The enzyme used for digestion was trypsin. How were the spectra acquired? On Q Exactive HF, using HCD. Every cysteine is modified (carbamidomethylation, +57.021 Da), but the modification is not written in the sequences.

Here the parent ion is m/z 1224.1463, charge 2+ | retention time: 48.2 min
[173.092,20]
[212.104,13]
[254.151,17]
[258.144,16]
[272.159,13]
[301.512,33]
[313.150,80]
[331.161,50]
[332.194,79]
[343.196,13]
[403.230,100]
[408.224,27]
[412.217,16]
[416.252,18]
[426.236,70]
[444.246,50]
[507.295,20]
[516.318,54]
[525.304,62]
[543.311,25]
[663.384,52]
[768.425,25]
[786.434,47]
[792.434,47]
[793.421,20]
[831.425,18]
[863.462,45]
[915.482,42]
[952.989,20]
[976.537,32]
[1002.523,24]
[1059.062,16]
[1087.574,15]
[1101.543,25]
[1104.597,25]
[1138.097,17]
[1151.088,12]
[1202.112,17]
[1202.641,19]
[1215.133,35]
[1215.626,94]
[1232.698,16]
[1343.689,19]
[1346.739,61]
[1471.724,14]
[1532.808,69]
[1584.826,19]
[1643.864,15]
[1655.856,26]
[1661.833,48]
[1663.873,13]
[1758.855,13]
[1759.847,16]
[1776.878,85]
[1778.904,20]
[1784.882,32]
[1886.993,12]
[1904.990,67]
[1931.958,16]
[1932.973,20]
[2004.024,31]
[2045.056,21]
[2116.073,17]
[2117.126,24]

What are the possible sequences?
TAGTIVKDEGEGGKQLAEFLAGQK (confident)

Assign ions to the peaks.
[(173.092, "b(2)"), (212.104, "b(3)-18"), (254.151, "int. GTI-18"), (258.144, "y(2)-17"), (272.159, "int. GTI"), (313.150, "b(4)-18"), (331.161, "b(4)"), (332.194, "y(3)"), (343.196, "int. VKD"), (403.230, "y(4)"), (416.252, "a(5)"), (426.236, "b(5)-18"), (444.246, "b(5)"), (516.318, "y(5)"), (525.304, "b(6)-18"), (543.311, "b(6)"), (663.384, "y(6)"), (768.425, "b(8)-18"), (786.434, "b(8)"), (792.434, "y(7)"), (831.425, "y(16)^2"), (863.462, "y(8)"), (915.482, "b(9)"), (952.989, "y(18)^2"), (976.537, "y(9)"), (1002.523, "y(19)^2"), (1059.062, "y(20)^2"), (1087.574, "y(10)-17"), (1101.543, "b(11)"), (1104.597, "y(10)"), (1138.097, "y(22)^2"), (1151.088, "b(23)^2"), (1215.133, "prec-18^2"), (1215.626, "prec-17^2"), (1232.698, "y(11)"), (1343.689, "b(14)"), (1346.739, "y(13)"), (1471.724, "b(15)"), (1532.808, "y(15)"), (1584.826, "b(16)"), (1643.864, "y(16)-18"), (1655.856, "b(17)"), (1661.833, "y(16)"), (1758.855, "y(17)-18"), (1759.847, "y(17)-17"), (1776.878, "y(17)"), (1784.882, "b(18)"), (1904.990, "y(18)"), (1931.958, "b(19)"), (1932.973, "b(19) M+1"), (2004.024, "y(19)"), (2045.056, "b(20)"), (2116.073, "b(21)"), (2117.126, "y(20)")]

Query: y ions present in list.
y3, y4, y5, y6, y7, y8, y9, y10, y11, y13, y15, y16, y17, y18, y19, y20 and y22.

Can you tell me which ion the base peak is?
The peak at m/z 403.230 is assigned to y(4), which represents the last 4 residues (AGQK), charge 1+.